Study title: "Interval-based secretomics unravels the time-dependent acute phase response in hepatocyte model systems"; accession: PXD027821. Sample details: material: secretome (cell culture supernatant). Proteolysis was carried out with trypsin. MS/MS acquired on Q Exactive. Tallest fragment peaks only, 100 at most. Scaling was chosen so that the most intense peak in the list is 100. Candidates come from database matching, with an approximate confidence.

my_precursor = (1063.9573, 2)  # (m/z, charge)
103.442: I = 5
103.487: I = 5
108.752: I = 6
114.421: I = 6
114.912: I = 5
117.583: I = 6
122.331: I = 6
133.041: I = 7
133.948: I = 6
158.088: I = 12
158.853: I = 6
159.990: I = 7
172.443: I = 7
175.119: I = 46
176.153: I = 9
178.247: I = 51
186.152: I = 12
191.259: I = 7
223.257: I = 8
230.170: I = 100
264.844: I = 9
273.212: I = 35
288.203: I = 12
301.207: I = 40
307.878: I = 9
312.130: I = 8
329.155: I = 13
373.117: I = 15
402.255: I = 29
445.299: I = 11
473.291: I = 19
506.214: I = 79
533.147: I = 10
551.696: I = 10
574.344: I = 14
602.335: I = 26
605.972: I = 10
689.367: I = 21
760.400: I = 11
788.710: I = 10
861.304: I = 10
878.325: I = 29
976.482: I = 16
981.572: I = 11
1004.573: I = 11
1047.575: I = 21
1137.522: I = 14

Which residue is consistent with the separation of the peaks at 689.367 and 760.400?
The distance between the peaks is 71.033, which fits the residue mass of alanine (A), 71.037.

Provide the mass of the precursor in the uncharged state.
Using (m/z − 1.00728) × 2, the mass is 2125.900 Da.

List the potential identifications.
{"[TMT6plex]-ATAESASEC[Carbamidomethyl]LPC[Carbamidomethyl]DC[Carbamidomethyl]NGR": "confident"}

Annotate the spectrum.
230.170 (intact tag) | 506.214 (y4) | 175.119 (y1) | 301.207 (b1) | 273.212 (a1) | 402.255 (b2) | 878.325 (y7) | 602.335 (b4) | 689.367 (b5) | 473.291 (b3) | 976.482 (b8) | 373.117 (int PC[Carbamidomethyl]D) | 574.344 (a4) | 329.155 (y3-NH3) | 760.400 (b6) | 445.299 (a3) | 861.304 (y7-NH3) | 533.147 (int PC[Carbamidomethyl]DC[Carbamidomethyl]) | 133.041 (imm(C(cam)))

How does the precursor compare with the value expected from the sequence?
The computed m/z is 1063.9588; the error is therefore -1.4 ppm.

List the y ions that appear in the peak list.
y1, y4 and y7.

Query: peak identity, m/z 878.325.
m/z 878.325, ion y7, the last 7 residues (PCDCNGR), charge 1+.